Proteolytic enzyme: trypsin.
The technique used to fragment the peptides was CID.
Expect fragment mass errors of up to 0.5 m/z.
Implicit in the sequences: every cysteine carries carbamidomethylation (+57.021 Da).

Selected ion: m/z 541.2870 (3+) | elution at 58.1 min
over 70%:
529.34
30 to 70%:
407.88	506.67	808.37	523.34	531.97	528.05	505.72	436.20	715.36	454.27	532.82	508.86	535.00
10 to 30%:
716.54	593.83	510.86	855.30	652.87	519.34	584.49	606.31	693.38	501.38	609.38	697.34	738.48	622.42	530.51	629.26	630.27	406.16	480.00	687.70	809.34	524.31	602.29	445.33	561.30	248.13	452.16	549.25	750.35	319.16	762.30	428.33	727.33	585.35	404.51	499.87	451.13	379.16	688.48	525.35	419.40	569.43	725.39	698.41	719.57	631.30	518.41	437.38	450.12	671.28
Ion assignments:
| m/z | ion |
|---|---|
| 248.13 | y(2) |
| 379.16 | y(3) |
| 436.20 | y(4) |
| 549.25 | y(5) |
| 606.31 | y(6) |
| 693.38 | y(7) |
| 808.37 | y(8) |
| 454.27 | y(9)^2+ |
| 510.86 | y(10)^2+ |
| 561.30 | y(11)^2+ |
| 725.39 | y(14)^2+ |
| 602.29 | b(6) |
| 715.36 | b(7) |
| 407.88 | b(8)^2+ |
| 508.86 | b(10)^2+ |
| 593.83 | b(12)^2+ |
| 622.42 | b(13)^2+ |
| 738.48 | b(15)^2+ |
| 697.34 | b(7)-18 |
| 437.38 | y(4) iso1 |
| 809.34 | y(8) iso1 |
Top hit: ATNTLTIVDSGIGMTK (prob. 99%)
Precursor error: -0.1 ppm; Neutral mass: 1620.839 Da